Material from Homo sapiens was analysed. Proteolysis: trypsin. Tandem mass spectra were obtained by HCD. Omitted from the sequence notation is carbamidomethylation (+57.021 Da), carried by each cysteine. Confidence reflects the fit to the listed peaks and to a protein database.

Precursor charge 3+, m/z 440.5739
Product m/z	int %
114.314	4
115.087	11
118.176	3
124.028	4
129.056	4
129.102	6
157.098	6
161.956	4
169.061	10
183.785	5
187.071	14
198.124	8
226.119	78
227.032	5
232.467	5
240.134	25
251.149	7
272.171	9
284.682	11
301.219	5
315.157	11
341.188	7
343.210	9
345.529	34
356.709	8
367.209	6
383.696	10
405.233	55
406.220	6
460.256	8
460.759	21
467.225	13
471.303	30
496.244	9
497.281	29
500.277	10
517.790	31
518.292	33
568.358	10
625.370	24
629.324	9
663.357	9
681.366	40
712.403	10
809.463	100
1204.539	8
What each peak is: y4 (471.303), y5 (568.358), y5++ (284.682), y6 (625.370), y7 (712.403), y7++ (356.709), y8 (809.463), y8++ (405.233), y10++ (517.790), y10+++ (345.529), b2 (187.071), y1-H2O (129.102), y9-H2O++ (460.256), b2-H2O (169.061), int. GV (157.098), int. PQ-CO (198.124), int. PQ (226.119), int. PQPSG (467.225), y10++ 13C (518.292)
Likeliest peptide: EGVPQPSGPPARK, high
Mods: none; Calculated mass: 1318.6993 Da; Precursor error: +0.4 ppm; Cleavages seen: 7 of 12; Protein match: DNA excision repair protein ERCC-1 (ERCC1, P07992); Location: 8-20; Precursor neutral mass: 1318.700 Da